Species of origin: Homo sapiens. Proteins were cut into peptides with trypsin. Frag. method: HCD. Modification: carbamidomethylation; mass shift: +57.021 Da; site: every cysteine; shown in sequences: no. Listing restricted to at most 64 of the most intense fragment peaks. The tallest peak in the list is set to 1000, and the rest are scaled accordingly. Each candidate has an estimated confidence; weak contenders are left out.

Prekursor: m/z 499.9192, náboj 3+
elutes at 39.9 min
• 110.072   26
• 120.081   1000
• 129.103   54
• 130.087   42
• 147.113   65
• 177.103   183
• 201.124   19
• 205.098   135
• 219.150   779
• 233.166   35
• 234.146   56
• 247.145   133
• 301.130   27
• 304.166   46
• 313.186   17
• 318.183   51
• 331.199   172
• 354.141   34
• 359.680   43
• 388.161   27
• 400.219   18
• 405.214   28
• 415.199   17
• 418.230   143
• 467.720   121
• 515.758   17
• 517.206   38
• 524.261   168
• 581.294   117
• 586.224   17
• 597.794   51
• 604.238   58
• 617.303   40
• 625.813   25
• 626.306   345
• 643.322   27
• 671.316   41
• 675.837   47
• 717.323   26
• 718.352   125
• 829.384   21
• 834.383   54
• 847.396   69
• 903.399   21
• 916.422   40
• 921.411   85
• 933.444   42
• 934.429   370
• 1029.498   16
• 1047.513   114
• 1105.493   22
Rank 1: FVGFISQ(deam)HYSPSK
Estimated confidence: near certain, 99%
Runners-up: none found
Molecular formula: C71H100N16O20; Theoretical neutral mass: 1496.7300 Da; Error: +3.9 ppm; Source protein: Raftlin-2 (RFTN2, Q52LD8); Location: 157-169; Species: Homo sapiens; Measured neutral mass: 1496.736 Da; Stretches of unproven order: none
Matched peaks: 120.081 is immonium F; 219.150 is a2; 934.429 is y8; 626.306 is y11²⁺; 177.103 is GF-CO internal; 331.199 is y3; 524.261 is y9²⁺; 418.230 is y4; 205.098 is GF internal; 247.145 is b2; 718.352 is y6; 467.720 is y8²⁺; 581.294 is y5; 1047.513 is y9; 847.396 is y7; 147.113 is y1; 234.146 is y2; 129.103 is y1-H2O; 318.183 is GFI internal; 597.794 is y10²⁺; 675.837 is y12²⁺; 304.166 is b3; 359.680 is y6²⁺; 130.087 is y1-NH3; 916.422 is y8-H2O; 617.303 is y11-H2O²⁺; 517.206 is SQ(deam)HY internal; 354.141 is SQ(deam)H internal; 405.214 is GFIS internal; 388.161 is HYS internal; 301.130 is HY internal; 110.072 is immonium H; 829.384 is y7-H2O; 201.124 is IS internal; 400.219 is y4-H2O; 313.186 is y3-H2O; 415.199 is y7-H2O²⁺; 1029.498 is y9-H2O